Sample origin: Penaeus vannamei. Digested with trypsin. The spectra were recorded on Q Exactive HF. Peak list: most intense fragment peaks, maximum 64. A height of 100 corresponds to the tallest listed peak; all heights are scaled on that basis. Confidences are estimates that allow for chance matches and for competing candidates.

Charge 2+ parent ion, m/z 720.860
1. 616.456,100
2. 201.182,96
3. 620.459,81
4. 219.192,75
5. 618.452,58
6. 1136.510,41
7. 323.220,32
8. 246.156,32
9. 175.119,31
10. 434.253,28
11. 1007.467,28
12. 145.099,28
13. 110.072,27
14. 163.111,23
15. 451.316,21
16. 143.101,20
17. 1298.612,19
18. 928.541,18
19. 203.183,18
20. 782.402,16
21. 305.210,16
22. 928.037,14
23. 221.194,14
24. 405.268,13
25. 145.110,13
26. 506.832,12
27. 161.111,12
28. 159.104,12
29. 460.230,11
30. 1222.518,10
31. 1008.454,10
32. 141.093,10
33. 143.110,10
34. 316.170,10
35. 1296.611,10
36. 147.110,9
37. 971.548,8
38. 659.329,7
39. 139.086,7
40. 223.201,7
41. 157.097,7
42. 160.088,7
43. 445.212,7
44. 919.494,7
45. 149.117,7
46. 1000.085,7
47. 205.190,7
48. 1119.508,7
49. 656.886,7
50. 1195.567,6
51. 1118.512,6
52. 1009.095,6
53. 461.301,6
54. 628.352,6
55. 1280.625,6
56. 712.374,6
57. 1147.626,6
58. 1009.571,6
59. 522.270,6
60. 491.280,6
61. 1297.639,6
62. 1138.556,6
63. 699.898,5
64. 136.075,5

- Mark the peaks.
  110.072 imm(H), 136.075 imm(Y), 175.119 y1, 246.156 y2, 305.210 intact tag, 434.253 b1, 460.230 b6²⁺, 491.280 b2, 522.270 y4, 659.329 y5, 782.402 b5, 1007.467 y9, 1195.567 b8

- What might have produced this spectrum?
  (itraq8)-EGGYAHFEAR
Probability correct: 0.99
Other candidates: nothing close

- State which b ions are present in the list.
  b1, b2, b5, b6 and b8.

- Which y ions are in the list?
  y1, y2, y4, y5 and y9.

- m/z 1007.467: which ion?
  m/z 1007.467 is due to y9, that is, the last 9 residues (GGYAHFEAR), charge 1+.